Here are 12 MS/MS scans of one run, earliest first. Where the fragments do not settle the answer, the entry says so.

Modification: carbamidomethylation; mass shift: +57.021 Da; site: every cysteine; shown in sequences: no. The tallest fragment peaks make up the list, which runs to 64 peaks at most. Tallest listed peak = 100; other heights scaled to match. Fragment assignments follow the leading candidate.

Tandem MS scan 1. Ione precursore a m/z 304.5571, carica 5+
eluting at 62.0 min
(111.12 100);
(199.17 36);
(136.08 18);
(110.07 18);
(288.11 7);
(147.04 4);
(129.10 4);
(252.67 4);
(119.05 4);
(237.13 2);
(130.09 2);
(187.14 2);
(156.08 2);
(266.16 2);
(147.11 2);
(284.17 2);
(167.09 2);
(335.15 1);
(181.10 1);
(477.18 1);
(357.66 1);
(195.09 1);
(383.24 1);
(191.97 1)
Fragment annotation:
147.11,y1 +K
284.17,y2 +H
383.24,y3 +V
129.10,y1-H2O
130.09,y1-NH3
266.16,y2-H2O
110.07,imm H
136.08,imm Y
Peptide call: YQGGHNAGHTIVHK [possible, 60%]
Measured neutral mass: 1517.749 Da

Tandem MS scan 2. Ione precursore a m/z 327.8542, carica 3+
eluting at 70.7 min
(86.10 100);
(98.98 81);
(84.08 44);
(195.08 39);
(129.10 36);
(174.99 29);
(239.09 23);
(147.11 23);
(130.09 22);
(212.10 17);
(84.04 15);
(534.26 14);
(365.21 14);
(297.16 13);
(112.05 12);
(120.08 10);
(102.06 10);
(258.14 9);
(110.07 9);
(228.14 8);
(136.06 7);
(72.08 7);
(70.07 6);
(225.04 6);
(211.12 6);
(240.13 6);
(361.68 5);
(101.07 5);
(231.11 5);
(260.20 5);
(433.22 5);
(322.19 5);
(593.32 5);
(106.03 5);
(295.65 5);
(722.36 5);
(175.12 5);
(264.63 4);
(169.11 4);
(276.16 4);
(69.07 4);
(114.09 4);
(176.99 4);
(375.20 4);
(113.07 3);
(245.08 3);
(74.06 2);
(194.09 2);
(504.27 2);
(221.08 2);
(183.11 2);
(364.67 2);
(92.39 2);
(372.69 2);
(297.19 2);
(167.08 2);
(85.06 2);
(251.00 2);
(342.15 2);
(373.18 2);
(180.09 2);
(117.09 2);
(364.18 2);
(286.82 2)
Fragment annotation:
147.11,y1 +K
74.06,y1++
260.20,y2 +I
504.27,y4 +DE
228.14,b2 +AR
365.21,b3 +H
183.11,b3++
593.32,b5 +ID
297.16,b5++
722.36,b6 +E
361.68,b6++
129.10,y1-H2O
130.09,y1-NH3
211.12,b2-NH3
84.04,imm E-H2O
84.08,imm K-NH3
86.10,imm L/I
102.06,imm E
110.07,imm H
Peptide call: ARHIDEIK [confident, 98%]
Chemical formula: C42H72N14O13; Monoisotopic mass: 980.5403 Da; Measured neutral mass: 980.541 Da; Order taken from the database: A1-R2

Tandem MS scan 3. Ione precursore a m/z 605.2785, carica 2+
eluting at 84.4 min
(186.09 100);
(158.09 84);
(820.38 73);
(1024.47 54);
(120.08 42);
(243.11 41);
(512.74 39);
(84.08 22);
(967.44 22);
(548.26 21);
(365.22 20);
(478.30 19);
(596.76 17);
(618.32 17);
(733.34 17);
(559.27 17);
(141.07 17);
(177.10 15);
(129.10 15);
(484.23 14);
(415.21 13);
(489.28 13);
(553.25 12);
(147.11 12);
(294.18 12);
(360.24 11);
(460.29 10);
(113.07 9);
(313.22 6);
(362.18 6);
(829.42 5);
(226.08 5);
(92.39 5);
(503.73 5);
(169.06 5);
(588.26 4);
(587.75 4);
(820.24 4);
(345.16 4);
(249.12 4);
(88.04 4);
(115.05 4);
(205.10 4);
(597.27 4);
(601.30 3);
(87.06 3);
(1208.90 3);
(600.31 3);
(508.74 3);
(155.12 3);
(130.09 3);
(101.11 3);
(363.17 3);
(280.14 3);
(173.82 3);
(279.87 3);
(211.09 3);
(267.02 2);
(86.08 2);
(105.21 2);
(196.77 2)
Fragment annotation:
147.11,y1 +K
360.24,y3 +RG
489.28,y4 +E
618.32,y5 +E
733.34,y6 +D
820.38,y7 +S
967.44,y8 +F
484.23,y8++
1024.47,y9 +G
512.74,y9++
548.26,y10++ +A
186.09,b2 +NA
243.11,b3 +G
129.10,y1-H2O
130.09,y1-NH3
600.31,y5-H2O
601.30,y5-NH3
503.73,y9-H2O++
169.06,b2-NH3
226.08,b3-NH3
87.06,a1
158.09,a2
596.76,p-NH3++
177.10,internal GF-CO
205.10,internal GF
363.17,internal AGFS
84.08,imm K-NH3
88.04,imm D
101.11,imm K
120.08,imm F
Peptide call: NAGFSDEERGK [confident, 99%]
Chemical formula: C49H76N16O20; Monoisotopic mass: 1208.5422 Da; Measured neutral mass: 1208.542 Da; Order taken from the database: R9-G10

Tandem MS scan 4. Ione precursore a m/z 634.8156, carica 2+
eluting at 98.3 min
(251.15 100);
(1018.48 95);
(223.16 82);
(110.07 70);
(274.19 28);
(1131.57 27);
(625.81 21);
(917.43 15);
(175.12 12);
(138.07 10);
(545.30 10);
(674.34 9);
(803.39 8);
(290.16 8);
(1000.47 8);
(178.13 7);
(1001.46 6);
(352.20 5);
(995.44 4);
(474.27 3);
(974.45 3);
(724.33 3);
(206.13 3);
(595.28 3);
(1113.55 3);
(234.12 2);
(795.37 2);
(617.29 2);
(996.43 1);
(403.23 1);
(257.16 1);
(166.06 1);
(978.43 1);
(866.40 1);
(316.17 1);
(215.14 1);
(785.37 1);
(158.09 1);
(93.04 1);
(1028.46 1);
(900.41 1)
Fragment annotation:
175.12,y1 +R
274.19,y2 +V
403.23,y3 +E
474.27,y4 +A
545.30,y5 +A
674.34,y6 +E
803.39,y7 +E
917.43,y8 +N
1018.48,y9 +T
1131.57,y10 +L
251.15,b2 +HL
352.20,b3 +T
595.28,b5 +NE
724.33,b6 +E
795.37,b7 +A
866.40,b8 +A
995.44,b9 +E
158.09,y1-NH3
257.16,y2-NH3
900.41,y8-NH3
1000.47,y9-H2O
1001.46,y9-NH3
1113.55,y10-H2O
223.16,a2
625.81,p-H2O++
215.14,internal LT
110.07,imm H
Peptide call: HLTNEEAAEVR [confident, 99%]
Chemical formula: C52H85N17O20; Monoisotopic mass: 1267.6157 Da; Measured neutral mass: 1267.617 Da; Order taken from the database: none

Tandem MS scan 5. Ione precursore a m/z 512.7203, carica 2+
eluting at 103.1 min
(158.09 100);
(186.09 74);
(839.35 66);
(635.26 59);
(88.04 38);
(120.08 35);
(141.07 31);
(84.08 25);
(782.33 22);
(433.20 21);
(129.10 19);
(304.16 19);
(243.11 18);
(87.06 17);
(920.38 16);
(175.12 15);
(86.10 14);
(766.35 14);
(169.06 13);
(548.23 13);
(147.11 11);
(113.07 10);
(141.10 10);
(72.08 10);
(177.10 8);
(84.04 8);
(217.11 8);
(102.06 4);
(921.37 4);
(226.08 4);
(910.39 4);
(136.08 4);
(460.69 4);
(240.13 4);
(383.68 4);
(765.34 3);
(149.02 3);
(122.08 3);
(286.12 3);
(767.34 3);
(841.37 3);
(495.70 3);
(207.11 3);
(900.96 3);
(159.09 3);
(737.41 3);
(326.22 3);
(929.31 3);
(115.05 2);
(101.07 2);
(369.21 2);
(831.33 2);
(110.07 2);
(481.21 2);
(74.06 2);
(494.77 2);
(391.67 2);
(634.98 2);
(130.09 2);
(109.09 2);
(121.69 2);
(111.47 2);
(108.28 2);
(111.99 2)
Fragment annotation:
175.12,y1 +R
304.16,y2 +E
433.20,y3 +E
548.23,y4 +D
635.26,y5 +S
782.33,y6 +F
391.67,y6++
839.35,y7 +G
910.39,y8 +A
186.09,b2 +NA
243.11,b3 +G
169.06,b2-NH3
226.08,b3-NH3
87.06,a1
158.09,a2
84.04,imm E-H2O
88.04,imm D
102.06,imm E
120.08,imm F
159.09,a2 M+1
Peptide call: NAGFSDEER [confident, 99%]
Chemical formula: C41H61N13O18; Monoisotopic mass: 1023.4258 Da; Measured neutral mass: 1023.426 Da; Order taken from the database: none

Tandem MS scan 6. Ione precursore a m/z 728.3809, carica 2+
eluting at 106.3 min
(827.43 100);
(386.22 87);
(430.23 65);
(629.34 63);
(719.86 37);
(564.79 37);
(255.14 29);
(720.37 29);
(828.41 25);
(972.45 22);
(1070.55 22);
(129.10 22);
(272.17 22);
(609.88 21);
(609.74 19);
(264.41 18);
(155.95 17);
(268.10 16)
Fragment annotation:
272.17,y2 +PR
386.22,y3 +N
629.34,y5 +KD
564.79,y9++
827.43,b7
1070.55,b9 +KD
255.14,y2-NH3
719.86,p-NH3++
Peptide call: LVDRDIDKDNPR [probable, 90%]
Chemical formula: C60H102N20O22; Monoisotopic mass: 1454.7478 Da; Measured neutral mass: 1454.747 Da; Order taken from the database: L1-D3, R4-D7, K8-D9, P11-R12

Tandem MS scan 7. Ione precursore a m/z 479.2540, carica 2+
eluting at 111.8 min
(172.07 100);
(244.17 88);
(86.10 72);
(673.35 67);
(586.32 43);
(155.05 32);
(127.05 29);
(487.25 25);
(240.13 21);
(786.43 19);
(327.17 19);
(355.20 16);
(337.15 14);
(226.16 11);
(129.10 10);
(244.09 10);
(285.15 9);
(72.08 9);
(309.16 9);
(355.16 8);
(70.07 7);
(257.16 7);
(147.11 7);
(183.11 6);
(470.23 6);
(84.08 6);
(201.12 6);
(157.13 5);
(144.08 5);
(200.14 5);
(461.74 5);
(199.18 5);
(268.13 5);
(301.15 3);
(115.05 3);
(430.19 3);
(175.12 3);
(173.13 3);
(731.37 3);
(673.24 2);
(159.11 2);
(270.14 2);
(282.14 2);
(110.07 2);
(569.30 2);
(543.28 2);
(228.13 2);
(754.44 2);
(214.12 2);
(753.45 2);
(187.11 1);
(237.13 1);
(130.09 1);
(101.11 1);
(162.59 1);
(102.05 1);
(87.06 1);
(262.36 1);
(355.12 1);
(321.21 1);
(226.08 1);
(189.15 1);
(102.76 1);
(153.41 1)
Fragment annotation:
147.11,y1 +K
244.17,y2 +P
487.25,y4 +NE
586.32,y5 +V
673.35,y6 +S
786.43,y7 +L
172.07,b2 +GN
285.15,b3 +L
129.10,y1-H2O
130.09,y1-NH3
226.16,y2-H2O
355.20,y3-H2O
470.23,y4-NH3
155.05,b2-NH3
268.13,b3-NH3
355.16,b4-NH3
144.08,a2
257.16,a3
159.11,internal SV-CO
173.13,internal LS-CO
183.11,internal LS-H2O
187.11,internal SV
200.14,internal NL-CO
201.12,internal LS
214.12,internal VN
226.08,internal NE-H2O
228.13,internal NL
244.09,internal NE
301.15,internal SVN
430.19,internal SVNE
70.07,imm P
72.08,imm V
84.08,imm K-NH3
86.10,imm L/I
87.06,imm N
101.11,imm K
102.05,imm E
Peptide call: GNLSVNEPK [confident, 99%]
Chemical formula: C40H68N12O15; Monoisotopic mass: 956.4927 Da; Measured neutral mass: 956.493 Da; Order taken from the database: G1-N2, N6-E7

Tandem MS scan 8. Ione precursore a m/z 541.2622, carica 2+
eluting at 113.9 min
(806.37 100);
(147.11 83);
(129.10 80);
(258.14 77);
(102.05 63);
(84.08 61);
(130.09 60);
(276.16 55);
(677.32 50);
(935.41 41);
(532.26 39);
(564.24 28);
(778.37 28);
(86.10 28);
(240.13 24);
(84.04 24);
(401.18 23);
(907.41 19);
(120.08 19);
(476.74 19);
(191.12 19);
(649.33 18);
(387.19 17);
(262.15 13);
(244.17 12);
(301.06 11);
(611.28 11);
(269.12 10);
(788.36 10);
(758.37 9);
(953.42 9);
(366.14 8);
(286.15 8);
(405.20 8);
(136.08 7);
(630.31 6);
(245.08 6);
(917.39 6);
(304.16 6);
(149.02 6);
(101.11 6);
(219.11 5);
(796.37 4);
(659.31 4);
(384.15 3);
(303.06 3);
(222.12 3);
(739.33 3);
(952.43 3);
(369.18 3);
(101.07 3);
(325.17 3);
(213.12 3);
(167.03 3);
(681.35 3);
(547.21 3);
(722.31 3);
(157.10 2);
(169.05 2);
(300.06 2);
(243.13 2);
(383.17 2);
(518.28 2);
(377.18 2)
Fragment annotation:
147.11,y1 +K
276.16,y2 +E
405.20,y3 +E
518.28,y4 +L
681.35,y5 +Y
796.37,y6 +D
476.74,y7++ +R
286.15,b2 +ER
401.18,b3 +D
564.24,b4 +Y
677.32,b5 +L
806.37,b6 +E
935.41,b7 +E
129.10,y1-H2O
130.09,y1-NH3
258.14,y2-H2O
387.19,y3-H2O
269.12,b2-NH3
383.17,b3-H2O
384.15,b3-NH3
547.21,b4-NH3
659.31,b5-H2O
788.36,b6-H2O
917.39,b7-H2O
102.05,a1
649.33,a5
778.37,a6
907.41,a7
532.26,p-H2O++
243.13,internal LE
84.04,imm E-H2O
84.08,imm K-NH3
86.10,imm L/I
101.11,imm K
136.08,imm Y
Peptide call: ERDYLEEK [confident, 99%]
Chemical formula: C46H72N12O18; Monoisotopic mass: 1080.5088 Da; Measured neutral mass: 1080.510 Da; Order taken from the database: none

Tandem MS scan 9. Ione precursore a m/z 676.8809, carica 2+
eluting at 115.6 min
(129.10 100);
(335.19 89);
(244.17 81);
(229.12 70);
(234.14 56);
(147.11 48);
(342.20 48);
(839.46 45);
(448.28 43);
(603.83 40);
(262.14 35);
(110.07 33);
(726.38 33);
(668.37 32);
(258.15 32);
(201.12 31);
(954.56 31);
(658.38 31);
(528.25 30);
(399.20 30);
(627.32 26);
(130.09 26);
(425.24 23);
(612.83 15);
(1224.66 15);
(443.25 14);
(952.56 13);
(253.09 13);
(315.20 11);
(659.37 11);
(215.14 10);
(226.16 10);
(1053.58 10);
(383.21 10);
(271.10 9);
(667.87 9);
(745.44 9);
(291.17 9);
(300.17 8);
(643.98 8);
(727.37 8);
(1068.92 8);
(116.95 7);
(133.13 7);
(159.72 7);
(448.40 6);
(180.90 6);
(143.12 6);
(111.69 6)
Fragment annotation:
147.11,y1 +K
262.14,y2 +D
399.20,y3 +H
528.25,y4 +E
627.32,y5 +V
726.38,y6 +V
839.46,y7 +I
952.56,y8 +L
1053.58,y9 +T
1224.66,y11 +GN
612.83,y11++
300.17,b3 +KGN
954.56,b9
603.83,b11++ +HD
129.10,y1-H2O
130.09,y1-NH3
383.21,b4-H2O
667.87,p-H2O++
668.37,p-NH3++
110.07,imm H
Peptide call: KGNTLIVVEHDK [confident, 99%]
Chemical formula: C59H101N17O19; Monoisotopic mass: 1351.7460 Da; Measured neutral mass: 1351.747 Da; Order taken from the database: G2-N3

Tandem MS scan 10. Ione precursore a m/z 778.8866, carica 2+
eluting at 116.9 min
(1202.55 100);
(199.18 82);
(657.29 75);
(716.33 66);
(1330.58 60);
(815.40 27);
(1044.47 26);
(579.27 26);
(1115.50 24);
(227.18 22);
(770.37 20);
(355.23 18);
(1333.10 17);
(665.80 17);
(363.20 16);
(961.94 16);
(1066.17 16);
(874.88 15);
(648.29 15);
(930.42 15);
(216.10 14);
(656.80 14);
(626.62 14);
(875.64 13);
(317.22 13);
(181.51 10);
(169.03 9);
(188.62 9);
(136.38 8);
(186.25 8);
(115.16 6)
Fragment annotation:
363.20,y3 +TSR
579.27,y5 +SE
716.33,y6 +H
815.40,y7 +V
930.42,y8 +D
1044.47,y9 +N
1115.50,y10 +A
1202.55,y11 +S
1330.58,y12 +Q
665.80,y12++
227.18,b2 +LI
355.23,b3 +Q
656.80,y12-H2O++
657.29,y12-NH3++
199.18,a2
770.37,p-NH3++
216.10,internal QS
Peptide call: LIQSANDVHSETSR [confident, 99%]
Chemical formula: C63H105N21O25; Monoisotopic mass: 1555.7590 Da; Measured neutral mass: 1555.759 Da; Order taken from the database: S10-E11, T12-R14

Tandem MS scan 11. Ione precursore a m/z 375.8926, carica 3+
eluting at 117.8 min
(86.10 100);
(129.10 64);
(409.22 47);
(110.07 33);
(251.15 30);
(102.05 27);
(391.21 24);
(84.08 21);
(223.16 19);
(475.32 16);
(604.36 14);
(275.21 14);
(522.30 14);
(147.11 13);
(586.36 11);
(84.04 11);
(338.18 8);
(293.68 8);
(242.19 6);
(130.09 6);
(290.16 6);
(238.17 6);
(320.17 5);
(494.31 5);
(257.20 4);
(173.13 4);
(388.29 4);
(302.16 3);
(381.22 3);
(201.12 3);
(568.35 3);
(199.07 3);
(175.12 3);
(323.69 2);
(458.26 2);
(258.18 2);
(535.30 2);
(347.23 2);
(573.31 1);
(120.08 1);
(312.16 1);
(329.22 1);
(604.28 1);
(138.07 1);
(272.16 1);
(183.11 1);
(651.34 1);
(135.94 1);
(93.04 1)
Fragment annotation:
147.11,y1 +K
275.21,y2 +K
388.29,y3 +L
475.32,y4 +S
238.17,y4++
604.36,y5 +E
251.15,b2 +HI
338.18,b3 +S
409.22,b4 +A
522.30,b5 +I
129.10,y1-H2O
130.09,y1-NH3
257.20,y2-H2O
258.18,y2-NH3
586.36,y5-H2O
293.68,y5-H2O++
320.17,b3-H2O
391.21,b4-H2O
223.16,a2
381.22,a4
494.31,a5
173.13,internal IS-CO
183.11,internal IS-H2O
201.12,internal IS
242.19,internal LK
272.16,internal ISA
329.22,internal SLK
458.26,internal ESLK
84.04,imm E-H2O
84.08,imm K-NH3
86.10,imm L/I
102.05,imm E
110.07,imm H
Peptide call: HISAIESLKK [confident, 99%]
Chemical formula: C50H88N14O15; Monoisotopic mass: 1124.6554 Da; Measured neutral mass: 1124.656 Da; Order taken from the database: H1-I2

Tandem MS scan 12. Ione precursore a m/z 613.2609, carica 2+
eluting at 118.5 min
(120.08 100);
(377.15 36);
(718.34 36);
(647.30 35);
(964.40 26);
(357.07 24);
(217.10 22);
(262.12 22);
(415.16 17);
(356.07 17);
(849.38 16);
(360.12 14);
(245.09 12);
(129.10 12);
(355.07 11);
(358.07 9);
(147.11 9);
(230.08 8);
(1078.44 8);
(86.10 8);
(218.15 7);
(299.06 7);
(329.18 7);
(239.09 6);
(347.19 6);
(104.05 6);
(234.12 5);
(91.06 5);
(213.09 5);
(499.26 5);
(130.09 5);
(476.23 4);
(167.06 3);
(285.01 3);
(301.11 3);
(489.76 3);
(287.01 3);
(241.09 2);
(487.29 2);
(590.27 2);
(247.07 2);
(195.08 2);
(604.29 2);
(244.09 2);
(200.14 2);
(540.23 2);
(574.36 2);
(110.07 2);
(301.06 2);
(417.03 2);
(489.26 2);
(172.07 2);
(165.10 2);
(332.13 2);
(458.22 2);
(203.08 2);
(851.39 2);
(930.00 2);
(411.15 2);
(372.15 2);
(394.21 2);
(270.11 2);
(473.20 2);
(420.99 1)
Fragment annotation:
147.11,y1 +K
218.15,y2 +A
347.19,y3 +E
476.23,y4 +E
590.27,y5 +N
647.30,y6 +G
718.34,y7 +A
849.38,y8 +M
964.40,y9 +D
1078.44,y10 +N
262.12,b2 +FN
377.15,b3 +D
129.10,y1-H2O
130.09,y1-NH3
200.14,y2-H2O
329.18,y3-H2O
458.22,y4-H2O
245.09,b2-NH3
360.12,b3-NH3
234.12,a2
172.07,internal GN
203.08,internal MA
230.08,internal ND
244.09,internal NE
247.07,internal DM
301.11,internal GNE
372.15,internal AGNE
104.05,imm M
120.08,imm F
Peptide call: FNDMAGNEEAK [confident, 99%]
Chemical formula: C50H76N14O20S; Monoisotopic mass: 1224.5081 Da; Measured neutral mass: 1224.507 Da; Order taken from the database: none

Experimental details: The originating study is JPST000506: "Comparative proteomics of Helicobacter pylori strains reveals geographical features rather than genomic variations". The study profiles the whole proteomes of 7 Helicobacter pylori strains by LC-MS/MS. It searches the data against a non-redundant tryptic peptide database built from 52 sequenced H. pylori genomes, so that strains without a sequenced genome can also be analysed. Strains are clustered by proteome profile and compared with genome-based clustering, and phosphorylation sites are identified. Sample details: organism: Helicobacter pylori. The protease here was trypsin.